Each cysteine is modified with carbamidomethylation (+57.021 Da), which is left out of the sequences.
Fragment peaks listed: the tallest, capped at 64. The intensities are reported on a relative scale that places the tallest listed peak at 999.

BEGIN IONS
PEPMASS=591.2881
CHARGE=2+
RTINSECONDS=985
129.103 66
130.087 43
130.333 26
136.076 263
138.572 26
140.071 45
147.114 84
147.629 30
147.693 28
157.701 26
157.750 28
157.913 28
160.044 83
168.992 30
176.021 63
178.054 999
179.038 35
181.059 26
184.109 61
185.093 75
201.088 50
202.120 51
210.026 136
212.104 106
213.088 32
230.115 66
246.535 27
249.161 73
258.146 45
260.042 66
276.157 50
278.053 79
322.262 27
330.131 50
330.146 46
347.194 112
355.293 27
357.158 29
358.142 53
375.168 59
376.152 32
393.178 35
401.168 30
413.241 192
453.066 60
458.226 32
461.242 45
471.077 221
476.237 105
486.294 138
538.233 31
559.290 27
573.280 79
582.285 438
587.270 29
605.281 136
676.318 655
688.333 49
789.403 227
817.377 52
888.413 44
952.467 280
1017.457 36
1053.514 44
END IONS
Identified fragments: 147.114 [y(1) +K]; 276.157 [y(2) +E]; 347.194 [y(3) +A]; 476.237 [y(4) +E]; 605.281 [y(5) +E]; 676.318 [y(6) +A]; 789.403 [y(7) +I]; 952.467 [y(8) +Y]; 1053.514 [y(9) +T]; 230.115 [b(2) +QT]; 393.178 [b(3) +Y]; 129.103 [y(1)-H2O]; 130.087 [y(1)-NH3]; 258.146 [y(2)-H2O]; 458.226 [y(4)-H2O]; 587.270 [y(5)-H2O]; 330.146 [y(6)-NH3^2+]; 212.104 [b(2)-H2O]; 213.088 [b(2)-NH3]; 375.168 [b(3)-H2O]; 376.152 [b(3)-NH3]; 559.290 [b(5)-H2O]; 688.333 [b(6)-H2O]; 817.377 [b(7)-H2O]; 888.413 [b(8)-H2O]; 1017.457 [b(9)-H2O]; 202.120 [a(2)]; 582.285 [precursor-H2O^2+]; 201.088 [internal AE]; 330.131 [internal AEE]; 401.168 [internal AEEA]; 136.076 [imm Y]
Putative peptide: QTYIAEEAEK - confident, 99%
Modified residues: none
Share of listed intensity explained: 54%
Bonds covered: 9 of 9
Protein: phospholipase D (pld_1, Q1Q2C3)
Residues: 172-181
Species: Kuenenia stuttgartiensis

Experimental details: This one is from Candidatus Kuenenia stuttgartensis. Conditions of this sample: run type: fraction series; strain: CSTR1; material: cell extract; extract: size exclusion fraction F4 (0.5 mL); fraction: F4. Enzyme used for proteolysis: trypsin. Instrument: Orbitrap Fusion, HCD.